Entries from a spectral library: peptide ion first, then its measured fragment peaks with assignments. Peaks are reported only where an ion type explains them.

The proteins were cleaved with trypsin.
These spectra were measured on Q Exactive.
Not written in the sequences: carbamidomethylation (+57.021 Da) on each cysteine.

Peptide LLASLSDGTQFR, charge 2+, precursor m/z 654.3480
120.081	58	imm F
173.128	15	internal-SL-28
175.119	20	y1
199.181	100	a2
201.123	27	internal-SL
227.176	86	b2
608.314	19	y5
810.376	59	y7
923.459	18	y8
1010.498	23	y9
1081.531	58	y10
Probability correct: 0.99

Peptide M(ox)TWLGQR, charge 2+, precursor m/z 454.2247
158.093	15	y1-17
159.092	32	imm W
175.120	72	y1
185.093	5	b2-64
221.095	27	a2
249.091	23	b2
303.177	3	y2
343.173	9	y3-17
360.200	87	y3
435.173	10	b3
456.259	4	y4-17
473.285	100	y4
642.343	6	y5-17
659.364	82	y5
760.414	18	y6
Probability correct: 0.99

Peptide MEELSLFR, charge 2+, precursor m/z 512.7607
86.097	100	imm L/I
102.055	18	imm E
104.053	81	imm M
120.081	23	imm F
175.119	22	y1
233.095	49	a2
261.091	59	b2
322.186	6	y2
390.134	11	b3
435.274	6	y3
522.303	29	y4
635.384	23	y5
764.426	57	y6
893.478	19	y7
Probability correct: 0.99